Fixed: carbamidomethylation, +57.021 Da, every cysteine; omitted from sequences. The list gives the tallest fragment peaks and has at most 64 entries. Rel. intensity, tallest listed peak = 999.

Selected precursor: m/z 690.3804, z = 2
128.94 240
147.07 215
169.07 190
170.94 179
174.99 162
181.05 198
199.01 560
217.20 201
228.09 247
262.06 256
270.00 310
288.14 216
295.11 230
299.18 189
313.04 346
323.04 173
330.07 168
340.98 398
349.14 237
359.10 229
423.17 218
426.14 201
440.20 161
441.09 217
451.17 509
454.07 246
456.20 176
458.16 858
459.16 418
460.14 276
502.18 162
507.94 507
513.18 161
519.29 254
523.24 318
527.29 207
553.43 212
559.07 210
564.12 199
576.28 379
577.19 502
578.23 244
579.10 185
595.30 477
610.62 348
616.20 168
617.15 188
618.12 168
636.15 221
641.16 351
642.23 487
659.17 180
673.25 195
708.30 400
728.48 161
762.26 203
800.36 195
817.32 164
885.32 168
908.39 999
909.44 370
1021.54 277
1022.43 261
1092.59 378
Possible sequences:
- EGTAISLIHPVDK, secure
PTMs: none | Chemical formula: C61H102N16O20 | Calculated monoisotopic mass: 1378.7456 Da | Mass error: +0.4 ppm | Matched intensity: 38% | Cleavages seen: 9 of 12 | Source protein: RNA helicase (Tery_3732, Q10Y86)
Interpreted peaks:
mz,ion
147.07,y1
262.06,y2
458.16,y4
595.30,y5
708.30,y6
908.39,y8
1021.54,y9
1092.59,y10
288.14,b3
359.10,b4
559.07,b6
128.94,y1-H2O
440.20,y4-H2O
577.19,y5-H2O
169.07,b2-H2O
270.00,b3-H2O
340.98,b4-H2O
454.07,b5-H2O
909.44,y8 13C

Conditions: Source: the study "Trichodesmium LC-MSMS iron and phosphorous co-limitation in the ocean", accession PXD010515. The sample comes from Trichodesmium erythraeum IMS101. The sample: strain: IMS101. Enzymatic digestion was performed using trypsin. Acquired on Orbitrap Fusion. MS2 resolution: low (0.5 m/z tolerance).